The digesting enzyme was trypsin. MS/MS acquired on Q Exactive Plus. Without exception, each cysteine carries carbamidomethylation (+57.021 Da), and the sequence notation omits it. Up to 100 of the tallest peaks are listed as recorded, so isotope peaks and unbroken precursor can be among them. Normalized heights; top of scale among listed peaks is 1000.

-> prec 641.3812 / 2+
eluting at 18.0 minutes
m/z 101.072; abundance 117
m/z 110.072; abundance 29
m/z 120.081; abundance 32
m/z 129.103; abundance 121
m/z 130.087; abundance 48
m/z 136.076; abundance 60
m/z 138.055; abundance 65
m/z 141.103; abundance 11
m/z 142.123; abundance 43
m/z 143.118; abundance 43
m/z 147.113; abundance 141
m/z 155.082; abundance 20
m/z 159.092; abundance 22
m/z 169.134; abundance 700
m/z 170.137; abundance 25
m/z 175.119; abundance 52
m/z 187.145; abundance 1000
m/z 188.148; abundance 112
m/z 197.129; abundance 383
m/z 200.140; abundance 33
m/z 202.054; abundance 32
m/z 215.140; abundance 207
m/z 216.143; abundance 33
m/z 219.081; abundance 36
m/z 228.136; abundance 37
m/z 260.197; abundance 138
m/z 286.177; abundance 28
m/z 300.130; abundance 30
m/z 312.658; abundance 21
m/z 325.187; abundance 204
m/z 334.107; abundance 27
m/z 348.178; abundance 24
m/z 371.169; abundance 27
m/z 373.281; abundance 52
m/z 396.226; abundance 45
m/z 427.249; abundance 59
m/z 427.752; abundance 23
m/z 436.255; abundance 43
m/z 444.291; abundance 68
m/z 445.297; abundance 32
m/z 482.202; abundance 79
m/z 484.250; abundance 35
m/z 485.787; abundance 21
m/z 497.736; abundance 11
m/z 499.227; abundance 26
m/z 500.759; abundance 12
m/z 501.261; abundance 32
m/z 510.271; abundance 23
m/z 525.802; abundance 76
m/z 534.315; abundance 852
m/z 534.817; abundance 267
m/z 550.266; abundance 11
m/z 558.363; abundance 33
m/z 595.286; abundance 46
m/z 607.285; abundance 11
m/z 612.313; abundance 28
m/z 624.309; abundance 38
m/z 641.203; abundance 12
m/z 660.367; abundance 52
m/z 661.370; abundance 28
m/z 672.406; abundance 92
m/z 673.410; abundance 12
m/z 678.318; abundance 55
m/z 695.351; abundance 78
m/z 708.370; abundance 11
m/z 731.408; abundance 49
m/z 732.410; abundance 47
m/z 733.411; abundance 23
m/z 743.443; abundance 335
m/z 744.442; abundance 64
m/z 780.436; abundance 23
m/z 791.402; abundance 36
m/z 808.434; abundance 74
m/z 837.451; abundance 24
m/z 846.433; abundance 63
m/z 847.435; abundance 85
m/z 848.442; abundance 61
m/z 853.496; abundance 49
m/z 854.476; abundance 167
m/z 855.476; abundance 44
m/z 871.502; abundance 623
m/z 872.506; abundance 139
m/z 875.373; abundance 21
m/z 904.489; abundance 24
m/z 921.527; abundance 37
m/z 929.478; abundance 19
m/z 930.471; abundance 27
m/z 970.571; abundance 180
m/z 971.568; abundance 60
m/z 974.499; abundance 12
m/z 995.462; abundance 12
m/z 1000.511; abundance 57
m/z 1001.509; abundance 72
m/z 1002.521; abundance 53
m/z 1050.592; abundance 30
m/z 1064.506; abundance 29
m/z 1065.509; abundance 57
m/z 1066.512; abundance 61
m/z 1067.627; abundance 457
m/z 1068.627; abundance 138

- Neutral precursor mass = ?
  The neutral mass is 1280.748 Da, from (m/z − 1.00728) × 2.

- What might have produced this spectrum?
  TIPVQANNAILK
Confidence: 99%
Close rivals: n/a

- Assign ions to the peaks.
  - 101.072: Imm-Q
- 129.103: y1-H2O
- 130.087: y1-NH3
- 147.113: y1
- 187.145: a2
- 188.148: a2 isotope
- 197.129: b2-H2O
- 200.140: internal VQ-CO
- 215.140: b2
- 216.143: b2 isotope
- 228.136: internal VQ
- 260.197: y2
- 300.130: internal ANN
- 325.187: internal PVQ
- 371.169: internal ANNA
- 373.281: y3
- 396.226: internal PVQA
- 436.255: y8^2
- 485.787: y9^2
- 510.271: internal PVQAN
- 525.802: y10-NH3^2
- 534.315: y10^2
- 534.817: y10^2 isotope
- 558.363: y5
- 624.309: internal PVQANN
- 672.406: y6
- 673.410: y6 isotope
- 743.443: y7
- 744.442: y7 isotope
- 854.476: y8-NH3
- 855.476: y8-NH3 isotope
- 871.502: y8
- 872.506: y8 isotope
- 970.571: y9
- 971.568: y9 isotope
- 1050.592: y10-NH3
- 1067.627: y10
- 1068.627: y10 isotope

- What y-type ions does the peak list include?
  y1, y2, y3, y5, y6, y7, y8, y9 and y10.

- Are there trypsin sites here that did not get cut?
  The peptide contains none.

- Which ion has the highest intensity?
  Ion a2 is the peak at m/z 187.145: the first 2 residues (TI), charge 1+, minus CO.